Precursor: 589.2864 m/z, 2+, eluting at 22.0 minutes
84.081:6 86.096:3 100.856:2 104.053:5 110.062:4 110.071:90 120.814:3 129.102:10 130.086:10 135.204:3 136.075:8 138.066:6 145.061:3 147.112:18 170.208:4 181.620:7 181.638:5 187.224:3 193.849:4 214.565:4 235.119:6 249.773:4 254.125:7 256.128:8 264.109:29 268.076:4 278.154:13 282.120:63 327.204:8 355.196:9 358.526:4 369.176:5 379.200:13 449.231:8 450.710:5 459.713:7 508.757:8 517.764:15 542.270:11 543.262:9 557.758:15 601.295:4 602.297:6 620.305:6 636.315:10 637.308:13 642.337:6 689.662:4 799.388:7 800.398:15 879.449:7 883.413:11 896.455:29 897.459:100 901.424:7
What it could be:
1) SGHPSAVYTMK	99%
Modifications: none | Precursor mass error: -1.3 ppm | Share of listed intensity explained: 55% | Backbone bonds with an ion: 6 of 10 | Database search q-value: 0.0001 | Specificity: one end was not made by the enzyme
Marked peaks: immonium K-NH3 (84.081), immonium M (104.053), immonium H (110.071), y1-H2O (129.102), y1-NH3 (130.086), immonium Y (136.075), b2 (145.061), y1 (147.112), int HP (235.119), a3 (254.125), int PSA (256.128), b3-H2O (264.109), y2 (278.154), b3 (282.120), int PSAV (355.196), y3 (379.200), b9++ (450.710), y9-NH3++ (508.757), y4 (542.270), b7 (636.315), b8 (799.388), y8 (896.455)

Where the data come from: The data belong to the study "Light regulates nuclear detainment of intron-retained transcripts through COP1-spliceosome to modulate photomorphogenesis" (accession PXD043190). Taxonomy: Arabidopsis thaliana. Sample conditions: genotype: DCS3 overexpression (HA tag); treatment: immunoprecipitation bait DCS3 (HA tag). Proteins were subjected to digestion with trypsin. Acquisition details: instrument Orbitrap Fusion, fragmentation HCD.